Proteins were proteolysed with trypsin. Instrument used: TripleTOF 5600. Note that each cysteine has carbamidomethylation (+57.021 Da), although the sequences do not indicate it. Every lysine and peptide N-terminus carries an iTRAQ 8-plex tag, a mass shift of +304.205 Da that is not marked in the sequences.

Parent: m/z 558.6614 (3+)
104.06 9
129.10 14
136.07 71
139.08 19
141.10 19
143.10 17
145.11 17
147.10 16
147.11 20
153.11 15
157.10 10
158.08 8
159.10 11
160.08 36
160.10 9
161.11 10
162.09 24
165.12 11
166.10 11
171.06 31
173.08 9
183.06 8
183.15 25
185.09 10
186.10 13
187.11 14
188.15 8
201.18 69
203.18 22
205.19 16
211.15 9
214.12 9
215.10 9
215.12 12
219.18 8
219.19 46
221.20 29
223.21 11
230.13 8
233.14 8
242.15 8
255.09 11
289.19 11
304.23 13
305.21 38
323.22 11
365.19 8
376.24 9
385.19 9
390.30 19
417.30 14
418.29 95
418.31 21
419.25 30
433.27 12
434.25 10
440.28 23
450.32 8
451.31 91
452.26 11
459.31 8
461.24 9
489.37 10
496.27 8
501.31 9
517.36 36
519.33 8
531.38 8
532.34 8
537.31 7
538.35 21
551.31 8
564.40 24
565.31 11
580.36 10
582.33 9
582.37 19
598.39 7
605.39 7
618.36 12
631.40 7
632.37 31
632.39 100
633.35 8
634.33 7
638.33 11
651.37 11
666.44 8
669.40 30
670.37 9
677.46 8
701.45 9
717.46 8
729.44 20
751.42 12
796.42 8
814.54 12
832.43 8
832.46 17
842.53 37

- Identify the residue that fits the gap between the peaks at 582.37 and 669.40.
  gap=87.03; residue=serine (S); residue mass=87.03

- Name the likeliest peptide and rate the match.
  LVDPLYSMK (99%)

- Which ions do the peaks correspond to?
  632.39: b3, 418.29: b1, 451.31: y1, 136.07: Y immonium, 305.21: cleaved tag, 842.53: b5, 517.36: b2, 669.40: y3, 729.44: b4, 582.37: y2, 390.30: a1, 832.46: y4, 814.54: a5, 651.37: y3-H2O, 489.37: a2, 701.45: a4, 104.06: M immonium, 461.24: PLYS internal

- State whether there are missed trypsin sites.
  No site was missed.

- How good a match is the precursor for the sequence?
  The theoretical value, m/z 558.6634, yields a relative error of -3.6 ppm.

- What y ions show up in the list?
  y1, y2, y3 and y4.